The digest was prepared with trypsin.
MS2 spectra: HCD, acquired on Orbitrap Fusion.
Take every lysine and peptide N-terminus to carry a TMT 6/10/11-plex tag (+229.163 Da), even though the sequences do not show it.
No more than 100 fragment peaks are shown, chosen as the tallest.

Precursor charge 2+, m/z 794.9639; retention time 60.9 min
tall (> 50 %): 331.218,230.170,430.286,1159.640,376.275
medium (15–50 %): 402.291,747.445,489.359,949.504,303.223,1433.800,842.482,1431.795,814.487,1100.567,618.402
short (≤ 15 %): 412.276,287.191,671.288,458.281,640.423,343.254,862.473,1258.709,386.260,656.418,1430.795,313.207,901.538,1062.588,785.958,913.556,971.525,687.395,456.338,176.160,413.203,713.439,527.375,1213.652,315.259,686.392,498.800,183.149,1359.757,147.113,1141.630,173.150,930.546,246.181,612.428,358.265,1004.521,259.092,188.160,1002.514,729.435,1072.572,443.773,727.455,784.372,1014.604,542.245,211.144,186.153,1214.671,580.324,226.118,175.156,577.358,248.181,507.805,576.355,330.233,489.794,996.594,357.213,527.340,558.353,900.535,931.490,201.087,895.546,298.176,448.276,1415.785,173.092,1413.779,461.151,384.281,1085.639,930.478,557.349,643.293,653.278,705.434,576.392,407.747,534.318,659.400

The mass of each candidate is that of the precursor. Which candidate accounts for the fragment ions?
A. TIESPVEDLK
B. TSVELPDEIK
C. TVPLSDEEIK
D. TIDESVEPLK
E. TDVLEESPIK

C.

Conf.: 0.99
Peak assignments: 331.22: b1 | 230.17: tag ion | 430.29: b2 | 1159.64: y8 | 376.28: y1 | 402.29: a2 | 747.45: y4 | 489.36: y2 | 949.50: y6 | 303.22: a1 | 842.48: b6 | 814.49: a6 | 1100.57: b8 | 618.40: y3 | 412.28: b2-H2O | 671.29: internal-PLSDEE | 640.42: b4 | 862.47: y5 | 1258.71: y9 | 1062.59: y7 | 785.96: parent-H2O++ | 971.53: b7 | 413.20: internal-PLSD | 1213.65: b9 | 183.15: internal-PL-CO | 1141.63: y8-H2O | 612.43: a4 | 358.27: y1-H2O | 259.09: internal-EE | 729.44: y4-H2O | 1072.57: a8 | 727.46: b5 | 542.25: internal-PLSDE | 211.14: internal-PL | 580.32: y8++ | 527.34: b3 | 931.49: y6-H2O | 298.18: internal-PLS | 461.15: internal-SDEE